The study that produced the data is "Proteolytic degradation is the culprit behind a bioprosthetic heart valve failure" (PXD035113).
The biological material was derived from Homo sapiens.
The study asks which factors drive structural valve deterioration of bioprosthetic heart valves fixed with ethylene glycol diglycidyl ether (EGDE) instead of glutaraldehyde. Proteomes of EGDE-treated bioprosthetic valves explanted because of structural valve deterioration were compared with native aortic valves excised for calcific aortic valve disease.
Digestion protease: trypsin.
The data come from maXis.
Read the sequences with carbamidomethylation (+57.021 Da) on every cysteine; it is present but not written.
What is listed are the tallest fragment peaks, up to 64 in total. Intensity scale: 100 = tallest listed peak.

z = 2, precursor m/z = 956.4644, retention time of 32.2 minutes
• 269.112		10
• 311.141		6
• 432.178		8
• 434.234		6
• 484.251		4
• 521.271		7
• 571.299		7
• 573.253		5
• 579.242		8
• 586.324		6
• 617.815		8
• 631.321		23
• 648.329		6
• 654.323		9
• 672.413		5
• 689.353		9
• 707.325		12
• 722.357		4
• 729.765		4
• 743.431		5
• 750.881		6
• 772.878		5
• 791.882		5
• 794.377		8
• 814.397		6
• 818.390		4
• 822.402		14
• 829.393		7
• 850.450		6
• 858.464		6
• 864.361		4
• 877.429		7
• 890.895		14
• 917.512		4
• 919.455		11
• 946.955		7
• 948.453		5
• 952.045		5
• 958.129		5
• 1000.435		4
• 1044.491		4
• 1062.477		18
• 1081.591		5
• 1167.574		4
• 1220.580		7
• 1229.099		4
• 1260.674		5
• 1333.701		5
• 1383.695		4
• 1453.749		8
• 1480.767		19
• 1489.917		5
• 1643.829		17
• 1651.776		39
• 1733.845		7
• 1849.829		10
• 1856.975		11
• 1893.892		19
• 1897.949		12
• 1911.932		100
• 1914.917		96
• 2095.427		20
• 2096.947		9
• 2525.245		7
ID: YKPFSQVPTGEVFYYS (medium, 75%); else other (very low, 25%)
Measured neutral mass: 1910.914 Da
Explained peaks:
269.112	y2
432.178	y3
579.242	y4
617.815	b11^2
822.402	b14^2
850.450	b7
864.361	y7
1062.477	y9
1333.701	b12
1480.767	b13
1643.829	b14
1911.932	parent